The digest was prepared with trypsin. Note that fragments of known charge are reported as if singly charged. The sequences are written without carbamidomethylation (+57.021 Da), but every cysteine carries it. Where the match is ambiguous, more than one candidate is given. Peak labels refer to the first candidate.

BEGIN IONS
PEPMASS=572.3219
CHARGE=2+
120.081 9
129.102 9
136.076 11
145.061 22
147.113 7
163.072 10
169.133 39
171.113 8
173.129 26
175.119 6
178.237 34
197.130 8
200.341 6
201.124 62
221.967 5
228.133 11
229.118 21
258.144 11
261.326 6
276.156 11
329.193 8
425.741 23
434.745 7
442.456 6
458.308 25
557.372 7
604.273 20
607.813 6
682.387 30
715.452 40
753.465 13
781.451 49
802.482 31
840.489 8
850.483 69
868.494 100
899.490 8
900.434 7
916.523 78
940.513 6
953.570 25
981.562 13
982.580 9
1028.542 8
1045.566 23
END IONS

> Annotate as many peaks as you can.
163.072,y2
276.156,y3
229.118,b2
682.387,b6
781.451,b7
868.494,b8
434.745,b8 2+
981.562,b9
145.061,y2-H2O
258.144,y3-H2O
850.483,b8-H2O
425.741,b8-H2O 2+
201.124,a2
753.465,a7
840.489,a8
171.113,LG internal

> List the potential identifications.
VERPTVVSLGS - very strong

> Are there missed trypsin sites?
None were missed.